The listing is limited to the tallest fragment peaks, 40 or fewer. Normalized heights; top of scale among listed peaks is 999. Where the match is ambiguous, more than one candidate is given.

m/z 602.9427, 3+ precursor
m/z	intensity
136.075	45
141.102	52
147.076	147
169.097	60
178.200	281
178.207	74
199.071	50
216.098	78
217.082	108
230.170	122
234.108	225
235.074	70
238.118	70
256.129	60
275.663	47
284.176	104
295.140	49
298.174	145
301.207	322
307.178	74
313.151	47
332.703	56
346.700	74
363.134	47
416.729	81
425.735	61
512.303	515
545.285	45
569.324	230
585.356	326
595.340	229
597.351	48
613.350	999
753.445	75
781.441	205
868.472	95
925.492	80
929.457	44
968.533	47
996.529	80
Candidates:
1) [TMT6plex]-APNTPASGANGDGSM[Oxidation]SQ | confident
Modifications: a TMT 6/10/11-plex tag on the N-terminus and oxidation on M15
Molecular formula: C68[13C]4H116N21[15N]O30S
Intensity explained: 74%
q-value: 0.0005
Protein match: Protease 1 (P15636)
Taxon: Achromobacter lyticus
Peak labels: internal PA-CO 141.102; y1 147.076; internal PA 169.097; y2-H2O 216.098; y2-NH3 217.082; intact tag 230.170; y2 234.108; internal SM[Oxidation] 235.074; internal PAS-H2O 238.118; internal PAS 256.129; internal PNT-H2O 295.140; b1 301.207; internal PNT 313.151; y3-H2O 363.134; b3 512.303; a4 585.356; b4-H2O 595.340; b4 613.350; a6 753.445; b6 781.441; b7 868.472; b8 925.492; a9 968.533; b9 996.529

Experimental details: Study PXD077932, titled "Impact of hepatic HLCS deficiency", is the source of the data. organism=Mus musculus. Sample details: run type: fraction series; material: liver; genotype: Hlcs floxed; time: 24 h fasted; tmt mix: eGFP-injected control and iCre-injected Hlcs liver knockout; fraction: 5. Protease used: trypsin. Data were collected with HCD fragmentation on Orbitrap Fusion Lumos.